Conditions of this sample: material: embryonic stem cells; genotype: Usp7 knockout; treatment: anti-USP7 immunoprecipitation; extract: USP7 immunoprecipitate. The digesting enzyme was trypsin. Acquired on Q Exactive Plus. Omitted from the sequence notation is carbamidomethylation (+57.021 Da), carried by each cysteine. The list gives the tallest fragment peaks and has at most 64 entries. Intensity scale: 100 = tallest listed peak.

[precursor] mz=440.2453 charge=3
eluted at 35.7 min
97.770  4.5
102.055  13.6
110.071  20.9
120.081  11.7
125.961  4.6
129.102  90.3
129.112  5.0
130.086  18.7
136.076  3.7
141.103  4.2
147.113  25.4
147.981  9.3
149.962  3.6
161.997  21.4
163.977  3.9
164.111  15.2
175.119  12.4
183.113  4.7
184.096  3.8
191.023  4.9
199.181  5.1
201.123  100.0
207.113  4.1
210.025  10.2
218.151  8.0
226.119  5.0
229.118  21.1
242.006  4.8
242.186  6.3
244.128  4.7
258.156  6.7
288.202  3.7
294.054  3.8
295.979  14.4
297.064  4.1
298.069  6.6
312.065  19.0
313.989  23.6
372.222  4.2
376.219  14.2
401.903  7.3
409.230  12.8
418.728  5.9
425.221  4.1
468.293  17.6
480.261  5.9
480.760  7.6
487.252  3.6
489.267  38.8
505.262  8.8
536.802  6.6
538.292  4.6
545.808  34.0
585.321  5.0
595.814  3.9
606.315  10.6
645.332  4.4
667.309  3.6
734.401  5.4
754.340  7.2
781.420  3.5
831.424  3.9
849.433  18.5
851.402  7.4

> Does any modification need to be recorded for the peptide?
No, there is none to report.

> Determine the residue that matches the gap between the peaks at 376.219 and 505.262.
Delta = 129.043; match: glutamate (E) (residue mass 129.043).

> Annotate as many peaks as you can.
147.113 y1, 218.151 y2, 376.219 y4, 505.262 y5, 606.315 y6, 734.401 y7, 849.433 y8, 425.221 y8 2+, 489.267 y9 2+, 545.808 y10 2+, 401.903 y11 3+, 229.118 b2, 585.321 b5, 129.102 y1-H2O, 130.086 y1-NH3, 487.252 y5-H2O, 244.128 y5-H2O 2+, 831.424 y8-H2O, 480.261 y9-H2O 2+, 536.802 y10-H2O 2+, 201.123 a2, 242.186 internal-IK, 372.222 internal-KDK, 102.055 imm(E)

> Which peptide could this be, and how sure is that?
DLIKDKTEASAK
Match probability: 99%